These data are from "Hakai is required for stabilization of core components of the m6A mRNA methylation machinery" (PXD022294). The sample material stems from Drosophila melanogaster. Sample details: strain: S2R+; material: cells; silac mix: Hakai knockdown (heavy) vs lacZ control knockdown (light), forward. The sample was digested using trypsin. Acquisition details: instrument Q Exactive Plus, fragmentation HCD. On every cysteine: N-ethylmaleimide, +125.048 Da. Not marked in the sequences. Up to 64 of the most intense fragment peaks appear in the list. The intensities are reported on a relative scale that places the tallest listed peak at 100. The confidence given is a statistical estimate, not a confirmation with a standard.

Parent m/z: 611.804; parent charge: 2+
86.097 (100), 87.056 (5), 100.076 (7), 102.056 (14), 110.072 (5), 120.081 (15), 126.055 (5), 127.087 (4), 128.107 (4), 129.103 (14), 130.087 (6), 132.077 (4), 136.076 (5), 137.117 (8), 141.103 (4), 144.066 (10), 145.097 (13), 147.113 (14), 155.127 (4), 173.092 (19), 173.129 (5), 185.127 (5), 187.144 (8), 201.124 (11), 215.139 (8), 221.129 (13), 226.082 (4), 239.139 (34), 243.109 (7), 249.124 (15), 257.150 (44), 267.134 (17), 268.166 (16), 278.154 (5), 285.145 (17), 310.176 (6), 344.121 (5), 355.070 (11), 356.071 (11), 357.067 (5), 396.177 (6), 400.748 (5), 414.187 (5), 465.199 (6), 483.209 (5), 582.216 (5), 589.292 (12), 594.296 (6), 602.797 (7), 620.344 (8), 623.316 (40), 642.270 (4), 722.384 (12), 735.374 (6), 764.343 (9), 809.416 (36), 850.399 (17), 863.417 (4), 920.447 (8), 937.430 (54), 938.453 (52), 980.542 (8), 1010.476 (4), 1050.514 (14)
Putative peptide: ATISN[Deamidated]DGATIMK (very strong)
Chemical formula: C50H87N13O20S
Monoisotopic mass: 1221.5911 Da
Share of listed intensity explained: 35%
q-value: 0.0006
Source protein: T-complex protein 1 subunit eta (CCT7, Q9VHL2)
Species: Drosophila melanogaster
Measured neutral mass: 1221.593 Da
Ions assigned: L/I immonium at 86.097; y9 at 937.430; b2 at 173.092; y8 at 850.399; b3-H2O at 268.166; y1-H2O at 129.103; y10 at 1050.514; y1 at 147.113; a2 at 145.097; y6 at 620.344; precursor-H2O^2+ at 602.797; y7 at 735.374; y1-NH3 at 130.087; y2 at 278.154; b7-H2O at 642.270